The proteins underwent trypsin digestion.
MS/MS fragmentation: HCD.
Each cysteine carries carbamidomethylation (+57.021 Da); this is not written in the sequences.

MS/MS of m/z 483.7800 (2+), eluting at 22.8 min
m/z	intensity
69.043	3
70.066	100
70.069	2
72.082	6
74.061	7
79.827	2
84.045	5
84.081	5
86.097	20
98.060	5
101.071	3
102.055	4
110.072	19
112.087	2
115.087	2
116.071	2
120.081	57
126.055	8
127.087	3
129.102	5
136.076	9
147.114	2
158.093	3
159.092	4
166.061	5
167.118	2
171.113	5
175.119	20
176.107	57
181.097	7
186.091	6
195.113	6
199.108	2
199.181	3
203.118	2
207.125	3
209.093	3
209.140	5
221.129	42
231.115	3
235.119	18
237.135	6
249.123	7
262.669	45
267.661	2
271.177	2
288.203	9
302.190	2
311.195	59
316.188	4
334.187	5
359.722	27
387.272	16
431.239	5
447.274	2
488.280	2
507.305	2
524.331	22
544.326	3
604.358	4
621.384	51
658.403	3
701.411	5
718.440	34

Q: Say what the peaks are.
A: 70.066 immonium P, 72.082 immonium V, 74.061 immonium T, 86.097 immonium L/I, 110.072 immonium H, 112.087 immonium R-NH3, 120.081 immonium F, 158.093 y1-NH3, 167.118 int(PP-CO), 171.113 int(TP-CO), 175.119 y1, 181.097 int(TP-H2O), 195.113 int(PP), 199.108 int(TP), 207.125 int(PH-CO), 209.140 int(HV-CO), 221.129 a2, 231.115 b2-H2O, 235.119 int(PH), 237.135 int(HV), 249.123 b2, 262.669 y4 2+, 271.177 y2-NH3, 288.203 y2, 311.195 y5 2+, 334.187 int(PHV), 359.722 y6 2+, 387.272 y3, 431.239 int(PPHV), 447.274 int(PHVI), 507.305 y4-NH3, 524.331 y4, 544.326 int(PPHVI), 604.358 y5-NH3, 621.384 y5, 701.411 y6-NH3, 718.440 y6

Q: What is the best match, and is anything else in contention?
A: {"FTPPHVIR": "99%"}

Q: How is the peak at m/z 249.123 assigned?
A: You are looking at b2 at m/z 249.123, which corresponds to the first 2 residues (FT), charge 1+.

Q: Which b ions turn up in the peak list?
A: b2.